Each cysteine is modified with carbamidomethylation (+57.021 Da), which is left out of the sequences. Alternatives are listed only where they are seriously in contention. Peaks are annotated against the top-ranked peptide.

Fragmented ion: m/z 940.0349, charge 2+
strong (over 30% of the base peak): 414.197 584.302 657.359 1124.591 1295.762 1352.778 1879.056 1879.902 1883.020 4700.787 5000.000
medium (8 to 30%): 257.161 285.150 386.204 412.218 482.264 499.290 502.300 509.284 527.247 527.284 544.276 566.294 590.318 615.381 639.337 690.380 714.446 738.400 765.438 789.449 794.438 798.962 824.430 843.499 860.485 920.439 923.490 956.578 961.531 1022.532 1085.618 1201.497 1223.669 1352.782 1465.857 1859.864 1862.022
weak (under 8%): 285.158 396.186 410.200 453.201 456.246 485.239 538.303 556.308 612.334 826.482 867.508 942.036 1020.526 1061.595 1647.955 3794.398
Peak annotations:
m/z 257.161: y2-18
m/z 285.158: b4
m/z 386.204: a5
m/z 396.186: b5-18
m/z 414.197: b5
m/z 456.246: EVLN internal
m/z 499.290: a6
m/z 502.300: y4
m/z 527.284: b6
m/z 556.308: a7
m/z 566.294: b7-18
m/z 584.302: b7
m/z 615.381: y5
m/z 714.446: y6
m/z 789.449: y14-17^2
m/z 794.438: b9
m/z 826.482: y7-17
m/z 843.499: y7
m/z 923.490: b10
m/z 956.578: y8
m/z 1085.618: y9
m/z 1295.762: y11
m/z 1352.778: y12
m/z 1465.857: y13
m/z 1879.056: precursor
Top candidate: AGGVELGPLELEVLNLQK [0.70]; alternatively AGGVELGPLEIEVLNLQK [0.30]
Mass alone cannot separate the I and L versions.
Observed mass: 1878.055 Da

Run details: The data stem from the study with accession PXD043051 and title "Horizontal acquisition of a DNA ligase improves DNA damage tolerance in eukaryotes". Source organism: Adineta vaga. Sample details: material: whole animal soluble protein extract. The digesting enzyme was trypsin. Tandem mass spectra were obtained on timsTOF Pro.